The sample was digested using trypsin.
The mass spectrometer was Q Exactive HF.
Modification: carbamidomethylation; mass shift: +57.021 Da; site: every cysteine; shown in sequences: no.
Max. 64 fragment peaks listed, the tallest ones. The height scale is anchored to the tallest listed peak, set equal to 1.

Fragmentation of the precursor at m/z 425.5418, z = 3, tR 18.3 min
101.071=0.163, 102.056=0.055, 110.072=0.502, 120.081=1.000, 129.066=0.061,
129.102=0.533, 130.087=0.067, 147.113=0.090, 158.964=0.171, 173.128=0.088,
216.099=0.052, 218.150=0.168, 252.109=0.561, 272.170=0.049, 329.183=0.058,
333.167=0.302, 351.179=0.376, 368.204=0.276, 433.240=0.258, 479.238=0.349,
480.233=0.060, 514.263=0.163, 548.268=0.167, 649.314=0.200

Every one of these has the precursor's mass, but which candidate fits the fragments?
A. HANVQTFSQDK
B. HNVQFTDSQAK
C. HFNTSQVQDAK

Option B, HNVQFTDSQAK. Matches (b and y ions) = 1 for A, 8 for B and 2 for C.

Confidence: 99%
Fragment ions: 101.071 = immonium Q, 110.072 = immonium H, 120.081 = immonium F, 129.102 = y1-H2O, 130.087 = y1-NH3, 147.113 = y1, 216.099 = int SQ, 218.150 = y2, 252.109 = b2, 329.183 = y3-NH3, 333.167 = b3-H2O, 351.179 = b3, 433.240 = y4, 479.238 = b4, 548.268 = y5, 649.314 = y6